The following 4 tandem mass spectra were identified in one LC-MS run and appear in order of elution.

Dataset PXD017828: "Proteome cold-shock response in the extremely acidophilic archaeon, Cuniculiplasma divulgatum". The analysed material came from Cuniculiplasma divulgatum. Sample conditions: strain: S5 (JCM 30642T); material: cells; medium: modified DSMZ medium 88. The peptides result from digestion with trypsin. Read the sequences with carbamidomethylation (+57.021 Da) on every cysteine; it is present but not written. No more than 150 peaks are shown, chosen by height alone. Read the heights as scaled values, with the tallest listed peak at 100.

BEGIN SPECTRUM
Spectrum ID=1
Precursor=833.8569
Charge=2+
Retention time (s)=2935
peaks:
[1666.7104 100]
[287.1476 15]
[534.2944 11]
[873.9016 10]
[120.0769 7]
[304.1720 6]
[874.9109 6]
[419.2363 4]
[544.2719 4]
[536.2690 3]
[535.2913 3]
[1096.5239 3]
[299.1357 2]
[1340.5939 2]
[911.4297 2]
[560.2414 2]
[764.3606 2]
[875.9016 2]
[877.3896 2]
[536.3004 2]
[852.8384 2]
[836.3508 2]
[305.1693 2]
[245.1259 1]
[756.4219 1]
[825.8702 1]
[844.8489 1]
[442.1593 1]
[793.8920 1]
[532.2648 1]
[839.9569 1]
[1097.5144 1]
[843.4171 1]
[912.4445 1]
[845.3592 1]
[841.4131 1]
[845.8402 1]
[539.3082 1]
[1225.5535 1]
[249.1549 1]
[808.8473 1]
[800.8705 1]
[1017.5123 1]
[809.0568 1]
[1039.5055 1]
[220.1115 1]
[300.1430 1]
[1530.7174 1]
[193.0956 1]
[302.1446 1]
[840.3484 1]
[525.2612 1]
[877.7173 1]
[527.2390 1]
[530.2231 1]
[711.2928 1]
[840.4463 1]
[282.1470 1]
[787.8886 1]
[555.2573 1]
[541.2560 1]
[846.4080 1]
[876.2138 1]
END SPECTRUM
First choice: YYDEGQFSTGSMGPK
Probability: 90%
Mods: none; Theoretical neutral mass: 1665.6981 Da; From protein: Carbamate kinase (CPM_1714, A0A1N5WDG9); Species: Cuniculiplasma divulgatum
Peak annotations: y8 (764.3606) | y9 (911.4297) | y10 (1039.5055) | y11 (1096.5239) | y12 (1225.5535) | y13 (1340.5939) | b3 (442.1593) | a2 (299.1357) | precursor (1666.7104)

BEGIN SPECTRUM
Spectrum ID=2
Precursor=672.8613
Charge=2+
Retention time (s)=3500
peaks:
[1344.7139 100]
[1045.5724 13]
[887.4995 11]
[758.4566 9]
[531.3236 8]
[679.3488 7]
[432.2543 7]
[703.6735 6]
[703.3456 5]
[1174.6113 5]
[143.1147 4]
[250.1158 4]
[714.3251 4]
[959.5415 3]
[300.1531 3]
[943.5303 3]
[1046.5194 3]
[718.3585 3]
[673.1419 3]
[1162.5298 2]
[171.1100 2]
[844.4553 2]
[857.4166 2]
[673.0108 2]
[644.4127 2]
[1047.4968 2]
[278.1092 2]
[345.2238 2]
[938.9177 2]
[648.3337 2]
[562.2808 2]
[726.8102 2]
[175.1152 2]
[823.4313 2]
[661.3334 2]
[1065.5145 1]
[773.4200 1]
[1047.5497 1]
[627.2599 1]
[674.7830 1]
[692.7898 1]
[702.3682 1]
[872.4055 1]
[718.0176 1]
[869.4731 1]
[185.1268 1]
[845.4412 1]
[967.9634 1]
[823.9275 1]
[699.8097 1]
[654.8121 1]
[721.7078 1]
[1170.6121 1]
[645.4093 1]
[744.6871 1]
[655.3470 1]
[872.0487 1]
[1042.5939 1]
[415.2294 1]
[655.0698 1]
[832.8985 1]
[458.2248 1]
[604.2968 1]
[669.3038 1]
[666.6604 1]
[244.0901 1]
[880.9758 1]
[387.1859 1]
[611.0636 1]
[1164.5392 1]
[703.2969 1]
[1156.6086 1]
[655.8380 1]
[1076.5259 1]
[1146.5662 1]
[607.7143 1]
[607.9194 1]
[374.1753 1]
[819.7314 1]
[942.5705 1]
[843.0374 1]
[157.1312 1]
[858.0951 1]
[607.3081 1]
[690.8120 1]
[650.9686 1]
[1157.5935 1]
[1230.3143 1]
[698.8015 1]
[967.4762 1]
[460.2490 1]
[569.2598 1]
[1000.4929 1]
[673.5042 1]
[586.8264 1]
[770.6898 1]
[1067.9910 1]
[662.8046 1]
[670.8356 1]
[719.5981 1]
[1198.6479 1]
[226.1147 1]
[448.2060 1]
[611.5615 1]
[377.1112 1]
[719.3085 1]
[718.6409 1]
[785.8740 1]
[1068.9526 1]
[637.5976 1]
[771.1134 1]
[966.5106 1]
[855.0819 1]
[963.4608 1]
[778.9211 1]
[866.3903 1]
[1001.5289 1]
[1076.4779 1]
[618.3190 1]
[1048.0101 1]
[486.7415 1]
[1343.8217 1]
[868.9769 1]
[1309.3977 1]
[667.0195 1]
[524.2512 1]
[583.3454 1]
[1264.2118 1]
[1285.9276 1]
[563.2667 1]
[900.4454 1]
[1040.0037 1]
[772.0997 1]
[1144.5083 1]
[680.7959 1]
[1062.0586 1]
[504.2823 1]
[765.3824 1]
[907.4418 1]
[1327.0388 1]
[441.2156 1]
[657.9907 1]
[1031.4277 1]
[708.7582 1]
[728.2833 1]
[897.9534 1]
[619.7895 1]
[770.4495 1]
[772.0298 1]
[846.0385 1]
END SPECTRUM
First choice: GLESAENIVSGLR
Probability: 99%
Mods: none; Theoretical neutral mass: 1343.7045 Da; From protein: Mandelate racemase subfamily of enolase superfamily enzyme (CPM_1948, A0A1N5WW01); Species: Cuniculiplasma divulgatum
Peak annotations: y3 (345.2238) | y4 (432.2543) | y5 (531.3236) | y6 (644.4127) | y7 (758.4566) | y8 (887.4995) | y10 (1045.5724) | y11 (1174.6113) | b2 (171.1100) | b3 (300.1531) | b4 (387.1859) | b5 (458.2248) | b10 (1000.4929) | b12 (1170.6121) | y4-NH3 (415.2294) | y8-H2O (869.4731) | y11-H2O (1156.6086) | y11-NH3 (1157.5935) | b6-H2O (569.2598) | precursor (1344.7139)

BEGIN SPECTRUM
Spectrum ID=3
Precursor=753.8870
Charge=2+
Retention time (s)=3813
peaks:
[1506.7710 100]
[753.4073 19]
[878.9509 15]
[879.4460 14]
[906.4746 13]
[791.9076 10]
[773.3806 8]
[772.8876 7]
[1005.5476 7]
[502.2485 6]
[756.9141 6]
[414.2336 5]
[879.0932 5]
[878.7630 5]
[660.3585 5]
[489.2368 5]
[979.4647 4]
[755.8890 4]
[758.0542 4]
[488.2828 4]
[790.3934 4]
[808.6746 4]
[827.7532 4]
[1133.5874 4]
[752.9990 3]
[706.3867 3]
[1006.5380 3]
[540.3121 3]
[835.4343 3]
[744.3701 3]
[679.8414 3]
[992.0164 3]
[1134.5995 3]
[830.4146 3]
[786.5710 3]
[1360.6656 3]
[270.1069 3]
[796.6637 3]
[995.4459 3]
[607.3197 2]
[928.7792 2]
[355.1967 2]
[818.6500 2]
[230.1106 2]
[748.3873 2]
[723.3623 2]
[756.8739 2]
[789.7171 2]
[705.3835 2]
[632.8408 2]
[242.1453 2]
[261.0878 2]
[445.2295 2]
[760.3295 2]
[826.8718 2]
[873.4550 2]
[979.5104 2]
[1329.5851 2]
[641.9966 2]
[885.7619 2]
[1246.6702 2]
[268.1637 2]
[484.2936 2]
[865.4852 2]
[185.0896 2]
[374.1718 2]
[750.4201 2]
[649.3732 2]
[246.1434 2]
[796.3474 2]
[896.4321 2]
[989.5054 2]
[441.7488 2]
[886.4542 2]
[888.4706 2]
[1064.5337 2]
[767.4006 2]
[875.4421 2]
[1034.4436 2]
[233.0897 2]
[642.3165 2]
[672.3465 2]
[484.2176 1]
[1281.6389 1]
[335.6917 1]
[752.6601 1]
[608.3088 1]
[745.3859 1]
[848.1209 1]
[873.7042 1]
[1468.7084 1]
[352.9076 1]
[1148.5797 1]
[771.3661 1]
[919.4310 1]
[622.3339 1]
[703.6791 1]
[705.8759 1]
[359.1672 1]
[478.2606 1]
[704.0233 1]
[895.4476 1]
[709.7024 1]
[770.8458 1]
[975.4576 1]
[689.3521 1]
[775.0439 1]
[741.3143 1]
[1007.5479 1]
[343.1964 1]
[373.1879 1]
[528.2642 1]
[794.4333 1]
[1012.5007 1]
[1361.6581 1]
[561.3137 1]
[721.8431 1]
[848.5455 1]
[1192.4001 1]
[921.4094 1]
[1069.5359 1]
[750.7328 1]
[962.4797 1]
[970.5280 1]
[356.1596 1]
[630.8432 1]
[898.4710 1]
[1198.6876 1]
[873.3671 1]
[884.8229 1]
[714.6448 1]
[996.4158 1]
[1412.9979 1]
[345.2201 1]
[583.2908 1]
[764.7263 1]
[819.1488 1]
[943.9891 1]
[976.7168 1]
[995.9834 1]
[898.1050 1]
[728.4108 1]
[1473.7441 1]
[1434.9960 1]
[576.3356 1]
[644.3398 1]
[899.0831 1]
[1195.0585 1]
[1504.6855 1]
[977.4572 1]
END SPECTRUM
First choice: EMLQVAEVDFVAR
Probability: 90%
Mods: none; Theoretical neutral mass: 1505.7548 Da; From protein: DNA primase DnaG (dnaG, A0A1N5W8K3); Species: Cuniculiplasma divulgatum
Peak annotations: y3 (345.2201) | y5 (607.3197) | y6 (706.3867) | y7 (835.4343) | y8 (906.4746) | y9 (1005.5476) | y10 (1133.5874) | y11 (1246.6702) | y12++ (689.3521) | b2 (261.0878) | b3 (374.1718) | b6 (672.3465) | y8-H2O (888.4706) | y8-NH3++ (445.2295) | y12-NH3 (1360.6656) | b3-H2O (356.1596) | b4-H2O (484.2176) | b5-H2O (583.2908) | a6 (644.3398) | precursor-NH3++ (745.3859) | y10 isotope (1134.5995) | y12-NH3 isotope (1361.6581)

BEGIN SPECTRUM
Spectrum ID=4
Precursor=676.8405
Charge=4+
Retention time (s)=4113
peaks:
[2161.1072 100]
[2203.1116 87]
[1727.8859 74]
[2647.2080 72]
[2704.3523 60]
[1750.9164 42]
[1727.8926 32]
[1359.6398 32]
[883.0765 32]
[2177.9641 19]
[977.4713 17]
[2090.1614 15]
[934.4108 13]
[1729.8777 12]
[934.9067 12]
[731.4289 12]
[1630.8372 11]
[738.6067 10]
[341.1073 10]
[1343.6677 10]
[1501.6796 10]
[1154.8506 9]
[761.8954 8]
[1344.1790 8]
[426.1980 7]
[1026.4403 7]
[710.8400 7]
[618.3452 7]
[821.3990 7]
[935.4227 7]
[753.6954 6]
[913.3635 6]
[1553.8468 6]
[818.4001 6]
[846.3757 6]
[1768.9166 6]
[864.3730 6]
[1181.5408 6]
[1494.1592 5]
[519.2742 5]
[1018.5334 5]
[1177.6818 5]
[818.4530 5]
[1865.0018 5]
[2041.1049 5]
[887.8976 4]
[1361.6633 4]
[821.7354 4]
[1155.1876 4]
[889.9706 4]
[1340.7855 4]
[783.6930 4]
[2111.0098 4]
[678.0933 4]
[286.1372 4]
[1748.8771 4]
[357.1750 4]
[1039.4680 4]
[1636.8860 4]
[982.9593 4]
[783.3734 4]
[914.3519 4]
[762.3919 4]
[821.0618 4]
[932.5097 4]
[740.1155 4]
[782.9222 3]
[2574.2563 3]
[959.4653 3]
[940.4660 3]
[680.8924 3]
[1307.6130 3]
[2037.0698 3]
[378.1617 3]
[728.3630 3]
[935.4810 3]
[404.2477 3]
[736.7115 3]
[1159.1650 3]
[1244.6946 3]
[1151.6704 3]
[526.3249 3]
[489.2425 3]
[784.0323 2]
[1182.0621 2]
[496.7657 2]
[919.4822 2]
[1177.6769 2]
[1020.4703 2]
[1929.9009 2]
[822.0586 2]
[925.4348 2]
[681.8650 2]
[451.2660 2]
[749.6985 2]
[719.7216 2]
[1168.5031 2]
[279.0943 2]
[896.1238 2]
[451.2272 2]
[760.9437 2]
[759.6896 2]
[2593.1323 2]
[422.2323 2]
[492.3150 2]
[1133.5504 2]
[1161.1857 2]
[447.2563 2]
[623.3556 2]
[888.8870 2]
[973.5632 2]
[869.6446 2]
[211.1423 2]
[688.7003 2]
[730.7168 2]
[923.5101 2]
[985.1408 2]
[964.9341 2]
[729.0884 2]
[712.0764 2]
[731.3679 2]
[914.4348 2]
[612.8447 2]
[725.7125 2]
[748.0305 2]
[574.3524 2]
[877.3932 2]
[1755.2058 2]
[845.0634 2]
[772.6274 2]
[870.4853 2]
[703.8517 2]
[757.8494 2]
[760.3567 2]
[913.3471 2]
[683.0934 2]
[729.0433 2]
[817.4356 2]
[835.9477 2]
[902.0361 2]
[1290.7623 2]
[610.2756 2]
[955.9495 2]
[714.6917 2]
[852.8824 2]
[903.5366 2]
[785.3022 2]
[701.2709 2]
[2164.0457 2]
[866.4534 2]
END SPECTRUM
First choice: EALHPSDNIPPLIAMAESEELDGKK
Probability: 90%
Mods: none; Theoretical neutral mass: 2703.3425 Da
Peak annotations: y4 (447.2563) | y12 (1307.6130) | y13++ (710.8400) | y15 (1630.8372) | y16 (1727.8859) | b4 (451.2272) | b8 (864.3730) | b9 (977.4713) | b9++ (489.2425) | b16++ (835.9477) | y11-NH3++ (610.2756) | b8-H2O (846.3757) | b9-H2O (959.4653) | precursor (2704.3523)